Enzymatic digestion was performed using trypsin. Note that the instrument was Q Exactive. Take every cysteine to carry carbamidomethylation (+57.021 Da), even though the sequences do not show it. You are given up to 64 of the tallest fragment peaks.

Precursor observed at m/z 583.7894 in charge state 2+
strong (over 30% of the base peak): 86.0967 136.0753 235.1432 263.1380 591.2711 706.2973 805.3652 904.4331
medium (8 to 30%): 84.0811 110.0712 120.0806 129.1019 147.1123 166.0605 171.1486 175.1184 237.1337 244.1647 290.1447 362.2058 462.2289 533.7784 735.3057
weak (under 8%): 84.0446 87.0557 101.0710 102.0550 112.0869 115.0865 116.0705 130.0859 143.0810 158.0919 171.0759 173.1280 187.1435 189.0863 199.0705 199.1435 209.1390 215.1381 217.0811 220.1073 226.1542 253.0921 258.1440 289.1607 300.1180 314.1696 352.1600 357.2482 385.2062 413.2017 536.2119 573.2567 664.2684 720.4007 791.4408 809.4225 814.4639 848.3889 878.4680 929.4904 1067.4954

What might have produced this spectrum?
1. VYVVDEGTER (0.99)

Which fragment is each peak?
84.0446,immonium E-H2O
102.0550,immonium E
112.0869,immonium R-NH3
136.0753,immonium Y
158.0919,y1-NH3
171.1486,int. VV-CO
175.1184,y1
199.1435,int. VV
235.1432,a2
263.1380,b2
314.1696,int. VVD
362.2058,b3
462.2289,y4
573.2567,y5-H2O
591.2711,y5
706.2973,y6
805.3652,y7
904.4331,y8
1067.4954,y9

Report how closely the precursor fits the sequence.
By calculation the m/z is 583.7880, which means an error of +2.3 ppm.

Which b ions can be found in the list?
b2 and b3.

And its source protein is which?
Gelsolin (GSN, A0A671YZN2), residues 247 to 256.

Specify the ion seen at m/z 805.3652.
Assignment for m/z 805.3652: y7, i.e. the last 7 residues (VDEGTER), charge 1+.